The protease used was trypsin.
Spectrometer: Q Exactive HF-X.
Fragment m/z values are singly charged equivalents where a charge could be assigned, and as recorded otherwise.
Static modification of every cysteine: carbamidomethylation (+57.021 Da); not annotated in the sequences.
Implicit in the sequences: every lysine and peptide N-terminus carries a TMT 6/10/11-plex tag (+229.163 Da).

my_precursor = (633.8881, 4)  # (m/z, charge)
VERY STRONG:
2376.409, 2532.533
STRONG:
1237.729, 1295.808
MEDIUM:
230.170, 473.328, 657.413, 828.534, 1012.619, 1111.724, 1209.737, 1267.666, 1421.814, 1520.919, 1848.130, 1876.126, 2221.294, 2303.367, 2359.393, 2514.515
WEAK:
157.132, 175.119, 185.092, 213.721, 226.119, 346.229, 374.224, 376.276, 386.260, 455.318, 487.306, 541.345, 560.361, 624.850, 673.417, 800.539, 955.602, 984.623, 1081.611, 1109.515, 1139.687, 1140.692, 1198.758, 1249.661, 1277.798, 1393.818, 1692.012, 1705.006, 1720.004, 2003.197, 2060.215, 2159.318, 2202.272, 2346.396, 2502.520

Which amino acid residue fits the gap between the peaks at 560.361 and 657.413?
Spacing 97.052 -> proline (P), residue mass 97.053.

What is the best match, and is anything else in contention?
GSPKPSPQPSPKPSPK [0.99]

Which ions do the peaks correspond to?
376.276 (y1); 473.328 (y2); 560.361 (y3); 657.413 (y4); 1111.724 (y6); 1198.758 (y7); 1295.808 (y8); 1520.919 (y10); 1705.006 (y12); 2159.318 (y14); 374.224 (b2); 828.534 (b4); 1012.619 (b6); 1237.729 (b8); 1421.814 (b10); 1876.126 (b12); 2060.215 (b14); 455.318 (y2-H2O); 1277.798 (y8-H2O); 346.229 (a2); 800.539 (a4); 984.623 (a6); 1209.737 (a8); 1393.818 (a10); 1848.130 (a12); 2532.533 (precursor); 230.170 (whole tag)

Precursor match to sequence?
From the calculated m/z, 633.8884, an error of -0.5 ppm follows.